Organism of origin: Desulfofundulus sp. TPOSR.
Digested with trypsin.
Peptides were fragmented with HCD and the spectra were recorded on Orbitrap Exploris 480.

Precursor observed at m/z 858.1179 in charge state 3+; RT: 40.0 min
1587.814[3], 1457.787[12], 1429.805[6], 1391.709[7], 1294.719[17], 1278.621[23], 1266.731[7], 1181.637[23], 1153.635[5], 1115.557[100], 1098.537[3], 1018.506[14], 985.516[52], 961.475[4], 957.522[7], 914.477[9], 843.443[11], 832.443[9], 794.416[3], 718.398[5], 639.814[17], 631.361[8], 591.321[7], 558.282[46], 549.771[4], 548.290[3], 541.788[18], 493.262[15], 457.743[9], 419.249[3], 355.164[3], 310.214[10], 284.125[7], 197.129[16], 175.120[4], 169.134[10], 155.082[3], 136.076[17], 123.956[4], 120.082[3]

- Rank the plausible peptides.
  VRDLFPDAAPVIYPGENGLEMIR, 99%

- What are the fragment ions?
  - Imm-F, 120.082
- Imm-Y, 136.076
- PG internal, 155.082
- PV-28 internal, 169.134
- y1, 175.120
- PV internal, 197.129
- PDA internal, 284.125
- PVI internal, 310.214
- PDAA internal, 355.164
- y3, 419.249
- b8^2+, 457.743
- b9^2+, 493.262
- b10^2+, 541.788
- y4, 548.290
- y10-17^2+, 549.771
- y10^2+, 558.282
- b11^2+, 591.321
- b5, 631.361
- y11^2+, 639.814
- y6, 718.398
- y14^2+, 794.416
- y7, 832.443
- b7, 843.443
- b8, 914.477
- a9, 957.522
- y8, 961.475
- b9, 985.516
- y9, 1018.506
- y10-17, 1098.537
- y10, 1115.557
- b11, 1181.637
- a12, 1266.731
- y11, 1278.621
- b12, 1294.719
- y12, 1391.709
- b13, 1457.787

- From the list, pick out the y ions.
  y1, y3, y4, y6, y7, y8, y9, y10, y11, y12 and y14.

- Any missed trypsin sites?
  missed=1; after R2.

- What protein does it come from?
  LarA-like N-terminal domain-containing protein (SAMN02745219_01411, A0A1M6F9H2, Desulfofundulus thermosubterraneus), residues 38 to 60.

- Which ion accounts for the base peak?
  The ion observed at m/z 1115.557 is y10. It represents the last 10 residues (PGENGLEMIR), charge 1+.